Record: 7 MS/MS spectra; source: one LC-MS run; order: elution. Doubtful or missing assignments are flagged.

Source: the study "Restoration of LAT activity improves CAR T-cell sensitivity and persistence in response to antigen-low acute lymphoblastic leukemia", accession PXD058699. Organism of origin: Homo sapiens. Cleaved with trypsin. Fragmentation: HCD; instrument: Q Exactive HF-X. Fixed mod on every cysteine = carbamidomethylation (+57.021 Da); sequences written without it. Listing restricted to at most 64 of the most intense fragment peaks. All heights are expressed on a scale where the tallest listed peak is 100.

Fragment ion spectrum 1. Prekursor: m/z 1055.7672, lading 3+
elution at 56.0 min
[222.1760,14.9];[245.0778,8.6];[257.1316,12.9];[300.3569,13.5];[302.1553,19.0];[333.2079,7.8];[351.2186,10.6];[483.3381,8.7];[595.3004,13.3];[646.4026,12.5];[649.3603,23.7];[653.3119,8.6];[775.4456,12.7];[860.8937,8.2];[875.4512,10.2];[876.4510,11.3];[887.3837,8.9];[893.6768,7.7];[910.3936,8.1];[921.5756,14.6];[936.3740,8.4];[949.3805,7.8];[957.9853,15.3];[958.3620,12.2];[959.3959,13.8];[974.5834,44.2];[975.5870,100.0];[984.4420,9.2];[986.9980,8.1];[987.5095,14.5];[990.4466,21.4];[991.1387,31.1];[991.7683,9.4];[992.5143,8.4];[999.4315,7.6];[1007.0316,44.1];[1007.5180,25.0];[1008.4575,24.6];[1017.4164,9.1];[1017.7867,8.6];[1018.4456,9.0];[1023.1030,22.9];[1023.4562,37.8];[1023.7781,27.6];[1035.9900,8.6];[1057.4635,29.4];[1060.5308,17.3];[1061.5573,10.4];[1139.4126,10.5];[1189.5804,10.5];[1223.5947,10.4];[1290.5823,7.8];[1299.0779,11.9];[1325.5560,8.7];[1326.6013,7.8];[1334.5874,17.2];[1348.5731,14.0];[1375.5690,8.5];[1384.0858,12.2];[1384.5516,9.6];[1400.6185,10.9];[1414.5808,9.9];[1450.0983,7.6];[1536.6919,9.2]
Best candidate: GLMAGGR[+6.0201]PEGQYS[+79.9663]EDEDT[+79.9663]DTDEYK[+4.0251]EAK[+4.0251] (prob. 60%); GLMAGGR[+6.0201]PEGQYS[+79.9663]EDEDTDT[+79.9663]DEYK[+4.0251]EAK[+4.0251] (prob. 30%)
Same sequence; the site is what is uncertain.
Fragment ions for the first candidate: y2 = 222.1760, b3 = 302.1553, y3-H2O = 333.2079, y3 = 351.2186, y4 = 483.3381, y10-H3PO4²⁺ = 595.3004, y5 = 646.4026, b7 = 649.3603, y6 = 775.4456, b9 = 875.4512, b9+i = 876.4510, prec-H3PO4³⁺ = 1023.1030, b11 = 1060.5308, y10-H3PO4 = 1189.5804, b12 = 1223.5947, b15-H3PO4 = 1536.6919

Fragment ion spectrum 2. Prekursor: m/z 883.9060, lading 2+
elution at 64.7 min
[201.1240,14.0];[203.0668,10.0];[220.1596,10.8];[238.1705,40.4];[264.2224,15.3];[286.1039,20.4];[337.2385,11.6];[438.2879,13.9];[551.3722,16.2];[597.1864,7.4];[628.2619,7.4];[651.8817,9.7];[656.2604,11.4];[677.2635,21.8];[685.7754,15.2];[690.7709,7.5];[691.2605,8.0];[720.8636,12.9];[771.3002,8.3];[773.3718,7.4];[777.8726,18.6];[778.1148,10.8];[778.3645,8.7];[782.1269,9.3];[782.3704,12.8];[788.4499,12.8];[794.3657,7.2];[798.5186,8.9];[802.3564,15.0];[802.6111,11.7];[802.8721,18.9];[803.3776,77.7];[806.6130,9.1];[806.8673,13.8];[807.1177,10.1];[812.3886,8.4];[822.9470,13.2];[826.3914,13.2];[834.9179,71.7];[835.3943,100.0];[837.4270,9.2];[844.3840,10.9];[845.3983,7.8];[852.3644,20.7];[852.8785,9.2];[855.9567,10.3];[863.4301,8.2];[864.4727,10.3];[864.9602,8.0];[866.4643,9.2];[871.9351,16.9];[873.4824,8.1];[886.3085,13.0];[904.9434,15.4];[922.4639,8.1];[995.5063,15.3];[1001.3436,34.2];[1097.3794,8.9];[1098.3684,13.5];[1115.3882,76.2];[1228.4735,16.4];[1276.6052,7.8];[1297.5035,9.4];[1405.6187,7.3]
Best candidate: DIDS[+79.9663]EK[+4.0251]EAAMEAEIK[+4.0251] (prob. 60%)
Fragment ions: a2 = 201.1240, y2 = 264.2224, y13-H3PO4²⁺ = 720.8636, b7-H3PO4 = 803.3776, y14²⁺ = 826.3914, prec-H3PO4²⁺ = 834.9179, y8 = 866.4643, y9 = 995.5063, b13-H3PO4 = 1405.6187

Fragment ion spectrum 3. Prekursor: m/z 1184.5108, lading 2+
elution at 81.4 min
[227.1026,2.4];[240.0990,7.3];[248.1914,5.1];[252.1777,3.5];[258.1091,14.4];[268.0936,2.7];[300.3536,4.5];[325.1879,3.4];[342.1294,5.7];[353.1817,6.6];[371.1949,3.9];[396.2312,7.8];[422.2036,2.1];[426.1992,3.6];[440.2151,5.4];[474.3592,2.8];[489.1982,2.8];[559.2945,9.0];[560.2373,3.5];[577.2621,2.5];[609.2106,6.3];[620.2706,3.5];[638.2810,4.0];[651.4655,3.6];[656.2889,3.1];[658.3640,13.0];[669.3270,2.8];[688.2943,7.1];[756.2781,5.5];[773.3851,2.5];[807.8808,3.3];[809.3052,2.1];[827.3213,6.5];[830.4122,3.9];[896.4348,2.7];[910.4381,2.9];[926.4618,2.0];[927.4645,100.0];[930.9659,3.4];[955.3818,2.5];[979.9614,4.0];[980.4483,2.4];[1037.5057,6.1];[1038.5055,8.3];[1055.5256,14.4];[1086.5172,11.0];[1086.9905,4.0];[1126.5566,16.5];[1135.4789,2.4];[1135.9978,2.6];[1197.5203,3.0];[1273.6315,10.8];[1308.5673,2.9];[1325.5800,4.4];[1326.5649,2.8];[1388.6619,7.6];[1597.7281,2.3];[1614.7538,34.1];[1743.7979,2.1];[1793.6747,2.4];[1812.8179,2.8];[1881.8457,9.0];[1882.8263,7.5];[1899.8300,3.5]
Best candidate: EQIS[+79.9663]SEPEDFAQPGDVYSQR[+6.0201] (prob. 55%); EQISS[+79.9663]EPEDFAQPGDVYSQR[+6.0201] (prob. 40%)
Same sequence; the site is what is uncertain.
Fragment ions for the first candidate: int EP = 227.1026, b2-H2O = 240.0990, b2 = 258.1091, int PED = 342.1294, b3-H2O = 353.1817, b3 = 371.1949, y3 = 396.2312, b4-H3PO4 = 440.2151, int PEDF = 489.1982, y4 = 559.2945, int PEDFA = 560.2373, b6-H3PO4 = 656.2889, y5 = 658.3640, int PEDFAQ = 688.2943, y6 = 773.3851, y14²⁺ = 807.8808, y7 = 830.4122, y8-NH3 = 910.4381, y8 = 927.4645, y9-H2O = 1037.5057, y9-NH3 = 1038.5055, y9 = 1055.5256, y10 = 1126.5566, y11 = 1273.6315, y12 = 1388.6619, y14-NH3 = 1597.7281, y14 = 1614.7538, y15 = 1743.7979, y16-H2O = 1812.8179

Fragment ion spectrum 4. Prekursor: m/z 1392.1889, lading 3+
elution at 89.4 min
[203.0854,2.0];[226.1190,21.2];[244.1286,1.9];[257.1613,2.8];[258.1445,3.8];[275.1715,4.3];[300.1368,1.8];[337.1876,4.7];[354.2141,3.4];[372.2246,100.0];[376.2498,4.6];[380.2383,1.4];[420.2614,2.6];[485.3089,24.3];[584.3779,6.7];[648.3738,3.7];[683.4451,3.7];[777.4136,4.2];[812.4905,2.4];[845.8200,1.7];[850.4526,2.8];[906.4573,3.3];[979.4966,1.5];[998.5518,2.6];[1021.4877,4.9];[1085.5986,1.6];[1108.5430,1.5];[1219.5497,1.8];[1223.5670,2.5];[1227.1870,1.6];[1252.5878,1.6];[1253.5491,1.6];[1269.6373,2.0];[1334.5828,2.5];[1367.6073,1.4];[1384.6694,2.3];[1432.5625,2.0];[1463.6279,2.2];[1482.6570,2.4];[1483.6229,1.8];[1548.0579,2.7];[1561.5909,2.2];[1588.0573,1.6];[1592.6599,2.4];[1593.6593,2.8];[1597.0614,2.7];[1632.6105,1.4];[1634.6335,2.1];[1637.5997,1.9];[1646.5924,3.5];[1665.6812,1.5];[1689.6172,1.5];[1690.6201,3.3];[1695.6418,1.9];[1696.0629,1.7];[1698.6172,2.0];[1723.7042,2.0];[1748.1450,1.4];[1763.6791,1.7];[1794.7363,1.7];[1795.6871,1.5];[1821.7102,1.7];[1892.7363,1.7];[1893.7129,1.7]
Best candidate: MAPPPKEVEEDS[+79.9663]EDEEMS[+79.9663]EDEEDDS[+79.9663]SGEEVVIPQK (prob. 70%); MAPPPKEVEEDS[+79.9663]EDEEMS[+79.9663]EDEEDDSS[+79.9663]GEEVVIPQK (prob. 25%)
Same sequence; the site is what is uncertain.
Fragment ions for the first candidate: b2 = 203.0854, int PQ = 226.1190, y2-H2O = 257.1613, y2-NH3 = 258.1445, y2 = 275.1715, b3 = 300.1368, y3-H2O = 354.2141, y3 = 372.2246, int PPPK = 420.2614, y4 = 485.3089, y5 = 584.3779, int PPPKEV = 648.3738, y6 = 683.4451, y7 = 812.4905, b8 = 850.4526, b9 = 979.4966, y9 = 998.5518, y10 = 1085.5986, b10 = 1108.5430, b11 = 1223.5670, y11 = 1252.5878, y12-H3PO4 = 1269.6373, y12 = 1367.6073, y13-H3PO4 = 1384.6694, y13 = 1482.6570, y14-H2O = 1593.6593, b14 = 1634.6335, b15-H3PO4 = 1665.6812, y15-NH3 = 1723.7042, b15 = 1763.6791, b16-H3PO4 = 1794.7363, b16 = 1892.7363

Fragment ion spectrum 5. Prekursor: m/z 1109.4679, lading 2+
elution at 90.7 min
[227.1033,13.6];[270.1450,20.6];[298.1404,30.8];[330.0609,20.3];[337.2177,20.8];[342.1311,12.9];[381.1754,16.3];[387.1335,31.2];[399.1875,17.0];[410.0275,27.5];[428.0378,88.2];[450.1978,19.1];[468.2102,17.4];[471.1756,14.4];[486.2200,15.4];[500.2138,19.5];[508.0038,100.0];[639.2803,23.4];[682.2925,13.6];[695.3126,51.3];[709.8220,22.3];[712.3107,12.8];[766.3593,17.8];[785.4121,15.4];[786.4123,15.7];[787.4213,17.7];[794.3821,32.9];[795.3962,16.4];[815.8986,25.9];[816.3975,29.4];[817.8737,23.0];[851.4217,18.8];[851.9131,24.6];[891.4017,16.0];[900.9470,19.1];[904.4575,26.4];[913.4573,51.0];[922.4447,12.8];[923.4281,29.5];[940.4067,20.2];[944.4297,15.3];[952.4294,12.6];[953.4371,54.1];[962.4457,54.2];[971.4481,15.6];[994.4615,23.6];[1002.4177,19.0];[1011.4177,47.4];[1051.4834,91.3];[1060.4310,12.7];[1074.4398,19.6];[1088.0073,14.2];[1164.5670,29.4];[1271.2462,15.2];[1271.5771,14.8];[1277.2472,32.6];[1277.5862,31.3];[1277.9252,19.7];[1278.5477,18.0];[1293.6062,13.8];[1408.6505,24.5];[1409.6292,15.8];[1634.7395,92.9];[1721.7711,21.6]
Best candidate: DS[+79.9663]LTSPEDELGAEVGDEAGDK[+4.0251] (prob. 65%); DSLT[+79.9663]SPEDELGAEVGDEAGDK[+4.0251] (prob. 20%); DSLTS[+79.9663]PEDELGAEVGDEAGDK[+4.0251] (prob. 15%)
Same sequence; the site is what is uncertain.
Fragment ions for the first candidate: b3-H3PO4 = 298.1404, int PED = 342.1311, b4-H3PO4 = 399.1875, int PEDE = 471.1756, b5-H3PO4 = 486.2200, y7 = 695.3126, b7-H3PO4 = 712.3107, y8 = 794.3821, y16²⁺ = 817.8737, y9 = 923.4281, y10 = 994.4615, y11 = 1051.4834, y12 = 1164.5670, y13 = 1293.6062, y14 = 1408.6505, y16 = 1634.7395, y17 = 1721.7711

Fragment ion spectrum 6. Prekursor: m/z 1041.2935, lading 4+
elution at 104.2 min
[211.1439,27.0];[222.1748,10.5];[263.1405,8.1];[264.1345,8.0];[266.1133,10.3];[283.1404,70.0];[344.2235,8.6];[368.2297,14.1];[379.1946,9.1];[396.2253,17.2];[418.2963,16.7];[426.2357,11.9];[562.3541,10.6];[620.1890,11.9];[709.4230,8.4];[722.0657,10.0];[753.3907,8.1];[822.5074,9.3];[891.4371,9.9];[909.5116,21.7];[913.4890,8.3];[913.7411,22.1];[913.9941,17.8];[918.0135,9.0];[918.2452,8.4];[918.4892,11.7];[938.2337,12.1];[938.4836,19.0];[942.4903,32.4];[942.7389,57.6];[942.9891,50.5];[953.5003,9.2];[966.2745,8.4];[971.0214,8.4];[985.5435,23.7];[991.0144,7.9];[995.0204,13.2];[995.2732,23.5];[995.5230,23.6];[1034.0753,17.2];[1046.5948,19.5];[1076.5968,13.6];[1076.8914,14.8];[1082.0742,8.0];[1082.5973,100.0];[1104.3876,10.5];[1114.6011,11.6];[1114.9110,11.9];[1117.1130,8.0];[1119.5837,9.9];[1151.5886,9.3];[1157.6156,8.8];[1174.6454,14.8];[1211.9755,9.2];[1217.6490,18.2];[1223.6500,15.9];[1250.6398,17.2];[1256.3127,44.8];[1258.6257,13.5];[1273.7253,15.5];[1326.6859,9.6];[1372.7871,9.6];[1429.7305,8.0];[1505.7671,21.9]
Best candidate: NAPLPSLQNGPNTPNK[+4.0251]PSS[+79.9663]PPPPQQFVVQHSLFGSPVAK[+4.0251] (prob. 60%); NAPLPSLQNGPNT[+79.9663]PNK[+4.0251]PSSPPPPQQFVVQHSLFGSPVAK[+4.0251] (prob. 15%); NAPLPS[+79.9663]LQNGPNTPNK[+4.0251]PSSPPPPQQFVVQHSLFGSPVAK[+4.0251] (prob. 10%)
Same sequence; the site is what is uncertain.
Fragment ions for the first candidate: int PL = 211.1439, y2 = 222.1748, b3-NH3 = 266.1133, b3 = 283.1404, int PNK[+4.0251] = 344.2235, a4 = 368.2297, b4-NH3 = 379.1946, b4 = 396.2253, y4 = 418.2963, int PSLQ = 426.2357, y6 = 562.3541, y7 = 709.4230, y20³⁺ = 722.0657, y8 = 822.5074, y26³⁺ = 953.5003, y18²⁺ = 985.5435, y37⁴⁺ = 995.0204, y37⁴⁺+i = 995.2732, y37⁴⁺+2i = 995.5230, y19²⁺ = 1034.0753, y10 = 1046.5948, y20²⁺ = 1082.5973, y21-H3PO4²⁺ = 1117.1130, y11-NH3 = 1157.6156, y11 = 1174.6454, y35³⁺ = 1256.3127, y12 = 1273.7253, y13 = 1372.7871, y26²⁺ = 1429.7305

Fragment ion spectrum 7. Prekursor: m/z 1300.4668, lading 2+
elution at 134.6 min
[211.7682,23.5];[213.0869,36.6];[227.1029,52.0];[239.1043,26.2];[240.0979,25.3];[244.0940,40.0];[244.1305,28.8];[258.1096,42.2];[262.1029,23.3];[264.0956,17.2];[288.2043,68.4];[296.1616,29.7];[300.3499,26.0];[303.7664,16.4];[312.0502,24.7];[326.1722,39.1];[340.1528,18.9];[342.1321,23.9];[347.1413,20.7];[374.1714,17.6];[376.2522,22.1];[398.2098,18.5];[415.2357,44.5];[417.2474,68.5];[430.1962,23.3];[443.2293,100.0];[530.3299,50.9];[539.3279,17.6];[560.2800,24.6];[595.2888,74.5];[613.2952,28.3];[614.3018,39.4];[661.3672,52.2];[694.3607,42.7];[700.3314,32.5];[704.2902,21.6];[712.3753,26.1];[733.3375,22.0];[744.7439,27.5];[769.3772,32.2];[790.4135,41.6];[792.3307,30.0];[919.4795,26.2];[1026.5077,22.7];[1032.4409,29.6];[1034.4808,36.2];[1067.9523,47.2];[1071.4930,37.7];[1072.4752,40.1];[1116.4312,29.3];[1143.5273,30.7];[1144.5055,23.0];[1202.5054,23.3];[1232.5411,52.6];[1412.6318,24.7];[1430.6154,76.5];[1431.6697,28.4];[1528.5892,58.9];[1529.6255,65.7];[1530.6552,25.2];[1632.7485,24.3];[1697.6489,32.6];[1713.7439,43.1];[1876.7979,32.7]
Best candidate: TAAGEYDS[+79.9663]VS[+79.9663]ES[+79.9663]EDEEMLEIR (prob. 70%); TAAGEY[+79.9663]DSVS[+79.9663]ES[+79.9663]EDEEMLEIR (prob. 15%)
Same sequence; the site is what is uncertain.
Fragment ions for the first candidate: int AGE-H2O = 240.0979, b3 = 244.1305, int AGE = 258.1096, y2 = 288.2043, y3 = 417.2474, b5 = 430.1962, y4 = 530.3299, y5 = 661.3672, y6 = 790.4135, y8 = 1034.4808, y10-H3PO4 = 1232.5411, y12-H3PO4 = 1528.5892